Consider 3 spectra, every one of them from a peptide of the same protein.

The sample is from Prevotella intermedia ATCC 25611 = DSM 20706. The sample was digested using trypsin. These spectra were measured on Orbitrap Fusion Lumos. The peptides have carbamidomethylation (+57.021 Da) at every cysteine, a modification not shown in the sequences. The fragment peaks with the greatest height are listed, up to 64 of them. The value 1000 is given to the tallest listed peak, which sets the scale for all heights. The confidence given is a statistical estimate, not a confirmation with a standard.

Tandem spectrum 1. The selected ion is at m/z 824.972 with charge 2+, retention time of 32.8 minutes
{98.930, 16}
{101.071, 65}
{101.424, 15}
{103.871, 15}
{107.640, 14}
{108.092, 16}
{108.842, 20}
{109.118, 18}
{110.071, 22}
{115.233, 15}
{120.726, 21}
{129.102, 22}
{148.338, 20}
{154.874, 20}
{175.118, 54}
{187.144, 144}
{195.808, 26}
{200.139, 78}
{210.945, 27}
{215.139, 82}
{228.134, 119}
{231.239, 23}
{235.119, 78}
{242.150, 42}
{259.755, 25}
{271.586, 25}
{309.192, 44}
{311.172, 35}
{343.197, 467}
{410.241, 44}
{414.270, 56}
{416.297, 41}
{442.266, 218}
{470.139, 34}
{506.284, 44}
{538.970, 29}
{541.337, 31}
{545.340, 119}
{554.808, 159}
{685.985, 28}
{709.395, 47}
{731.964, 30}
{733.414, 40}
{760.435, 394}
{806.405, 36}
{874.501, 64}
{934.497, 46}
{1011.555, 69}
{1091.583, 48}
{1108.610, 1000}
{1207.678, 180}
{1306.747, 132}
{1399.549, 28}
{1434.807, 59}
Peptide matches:
- TIQVVPHITDEIKR	confident
Identified fragments:
{98.930, 16} ?
{101.071, 65} Imm-Q
{101.424, 15} ?
{103.871, 15} ?
{107.640, 14} ?
{108.092, 16} ?
{108.842, 20} ?
{109.118, 18} ?
{110.071, 22} Imm-H
{115.233, 15} ?
{120.726, 21} ?
{129.102, 22} ?
{148.338, 20} ?
{154.874, 20} ?
{175.118, 54} y1
{187.144, 144} a2
{195.808, 26} ?
{200.139, 78} internal QV-CO
{210.945, 27} ?
{215.139, 82} b2
{228.134, 119} internal QV
{231.239, 23} ?
{235.119, 78} internal PH
{242.150, 42} internal IQ
{259.755, 25} ?
{271.586, 25} ?
{309.192, 44} ?
{311.172, 35} ?
{343.197, 467} b3
{410.241, 44} ?
{414.270, 56} a4
{416.297, 41} y3
{442.266, 218} b4
{470.139, 34} ?
{506.284, 44} y8++
{538.970, 29} ?
{541.337, 31} b5
{545.340, 119} y4
{554.808, 159} y9++
{685.985, 28} ?
{709.395, 47} y12-NH3++
{731.964, 30} ?
{733.414, 40} ?
{760.435, 394} ?
{806.405, 36} ?
{874.501, 64} y7
{934.497, 46} ?
{1011.555, 69} y8
{1091.583, 48} y9-NH3
{1108.610, 1000} y9
{1207.678, 180} y10
{1306.747, 132} y11
{1399.549, 28} ?
{1434.807, 59} y12

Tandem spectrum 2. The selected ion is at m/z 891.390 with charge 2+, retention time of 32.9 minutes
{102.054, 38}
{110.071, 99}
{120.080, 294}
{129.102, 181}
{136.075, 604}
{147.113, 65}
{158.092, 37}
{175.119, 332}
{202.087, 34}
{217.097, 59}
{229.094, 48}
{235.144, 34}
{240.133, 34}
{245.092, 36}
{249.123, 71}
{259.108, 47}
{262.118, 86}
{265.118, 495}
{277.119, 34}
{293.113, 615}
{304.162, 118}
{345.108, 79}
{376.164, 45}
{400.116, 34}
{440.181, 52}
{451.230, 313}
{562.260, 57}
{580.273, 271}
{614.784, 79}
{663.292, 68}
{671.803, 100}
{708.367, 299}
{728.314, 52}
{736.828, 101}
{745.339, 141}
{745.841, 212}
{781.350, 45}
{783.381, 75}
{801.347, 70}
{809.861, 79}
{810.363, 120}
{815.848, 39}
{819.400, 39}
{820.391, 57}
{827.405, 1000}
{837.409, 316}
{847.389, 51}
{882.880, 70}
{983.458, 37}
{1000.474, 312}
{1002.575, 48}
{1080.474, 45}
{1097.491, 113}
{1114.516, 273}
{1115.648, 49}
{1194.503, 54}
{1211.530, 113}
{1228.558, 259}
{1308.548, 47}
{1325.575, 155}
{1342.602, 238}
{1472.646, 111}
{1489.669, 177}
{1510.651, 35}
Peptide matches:
- YEFNNNYEKEFER	confident
Identified fragments:
{102.054, 38} Imm-E
{110.071, 99} ?
{120.080, 294} Imm-F
{129.102, 181} ?
{136.075, 604} Imm-Y
{147.113, 65} ?
{158.092, 37} y1-NH3
{175.119, 332} y1
{202.087, 34} ?
{217.097, 59} ?
{229.094, 48} internal NN
{235.144, 34} ?
{240.133, 34} ?
{245.092, 36} ?
{249.123, 71} internal EF-CO
{259.108, 47} internal EF-H2O
{262.118, 86} internal FN
{265.118, 495} a2
{277.119, 34} internal EF
{293.113, 615} b2
{304.162, 118} y2
{345.108, 79} ?
{376.164, 45} internal FNN
{400.116, 34} ?
{440.181, 52} b3
{451.230, 313} y3
{562.260, 57} y4-H2O
{580.273, 271} y4
{614.784, 79} y9++
{663.292, 68} y10-NH3++
{671.803, 100} y10++
{708.367, 299} y5
{728.314, 52} ?
{736.828, 101} y11-NH3++
{745.339, 141} y11++
{745.841, 212} y11++ M+1
{781.350, 45} ?
{783.381, 75} ?
{801.347, 70} y12-NH3++
{809.861, 79} y12++
{810.363, 120} y12++ M+1
{815.848, 39} ?
{819.400, 39} y6-H2O
{820.391, 57} y6-NH3
{827.405, 1000} ?
{837.409, 316} y6
{847.389, 51} ?
{882.880, 70} parent-NH3++
{983.458, 37} ?
{1000.474, 312} y7
{1002.575, 48} ?
{1080.474, 45} ?
{1097.491, 113} y8-NH3
{1114.516, 273} y8
{1115.648, 49} ?
{1194.503, 54} ?
{1211.530, 113} y9-NH3
{1228.558, 259} y9
{1308.548, 47} ?
{1325.575, 155} y10-NH3
{1342.602, 238} y10
{1472.646, 111} y11-NH3
{1489.669, 177} y11
{1510.651, 35} ?

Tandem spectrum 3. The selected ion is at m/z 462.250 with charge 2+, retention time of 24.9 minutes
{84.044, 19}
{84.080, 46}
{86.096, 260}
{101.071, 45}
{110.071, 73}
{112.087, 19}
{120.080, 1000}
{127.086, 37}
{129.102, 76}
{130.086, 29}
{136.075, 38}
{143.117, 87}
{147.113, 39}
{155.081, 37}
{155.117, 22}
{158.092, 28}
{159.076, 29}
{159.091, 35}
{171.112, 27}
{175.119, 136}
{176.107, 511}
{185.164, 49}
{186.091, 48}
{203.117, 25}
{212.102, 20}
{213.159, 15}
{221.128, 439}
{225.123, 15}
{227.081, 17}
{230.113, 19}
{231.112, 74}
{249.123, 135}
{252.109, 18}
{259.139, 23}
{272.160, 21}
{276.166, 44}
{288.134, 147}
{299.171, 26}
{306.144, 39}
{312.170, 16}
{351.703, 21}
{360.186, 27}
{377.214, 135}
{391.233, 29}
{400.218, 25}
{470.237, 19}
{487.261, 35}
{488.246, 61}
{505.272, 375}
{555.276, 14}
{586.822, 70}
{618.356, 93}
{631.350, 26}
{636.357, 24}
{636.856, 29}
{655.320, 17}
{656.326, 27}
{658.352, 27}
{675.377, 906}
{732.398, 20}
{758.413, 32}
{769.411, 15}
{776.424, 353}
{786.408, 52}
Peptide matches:
- FTGIQTTR	confident
Identified fragments:
{84.044, 19} Imm-Q-NH3
{84.080, 46} ?
{86.096, 260} Imm-L/I
{101.071, 45} Imm-Q
{110.071, 73} ?
{112.087, 19} Imm-R-NH3
{120.080, 1000} Imm-F
{127.086, 37} ?
{129.102, 76} ?
{130.086, 29} ?
{136.075, 38} ?
{143.117, 87} internal GI-CO
{147.113, 39} ?
{155.081, 37} ?
{155.117, 22} ?
{158.092, 28} y1-NH3
{159.076, 29} internal TG
{159.091, 35} ?
{171.112, 27} internal GI
{175.119, 136} y1
{176.107, 511} ?
{185.164, 49} ?
{186.091, 48} ?
{203.117, 25} ?
{212.102, 20} internal QT-H2O
{213.159, 15} ?
{221.128, 439} a2
{225.123, 15} ?
{227.081, 17} ?
{230.113, 19} internal QT
{231.112, 74} b2-H2O
{249.123, 135} b2
{252.109, 18} ?
{259.139, 23} y2-NH3
{272.160, 21} internal TGI
{276.166, 44} y2
{288.134, 147} b3-H2O
{299.171, 26} internal GIQ
{306.144, 39} b3
{312.170, 16} ?
{351.703, 21} ?
{360.186, 27} y3-NH3
{377.214, 135} y3
{391.233, 29} ?
{400.218, 25} internal TGIQ
{470.237, 19} ?
{487.261, 35} y4-H2O
{488.246, 61} y4-NH3
{505.272, 375} y4
{555.276, 14} ?
{586.822, 70} ?
{618.356, 93} y5
{631.350, 26} ?
{636.357, 24} ?
{636.856, 29} ?
{655.320, 17} ?
{656.326, 27} ?
{658.352, 27} y6-NH3
{675.377, 906} y6
{732.398, 20} ?
{758.413, 32} y7-H2O
{769.411, 15} ?
{776.424, 353} y7
{786.408, 52} ?

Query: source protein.
CTP synthase (pyrG, A0A2A6EDT4).

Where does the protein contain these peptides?
FTGIQTTR (80-87), TIQVVPHITDEIKR (113-126), YEFNNNYEKEFER (464-476).

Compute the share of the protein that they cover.
35 of its 535 residues (7%).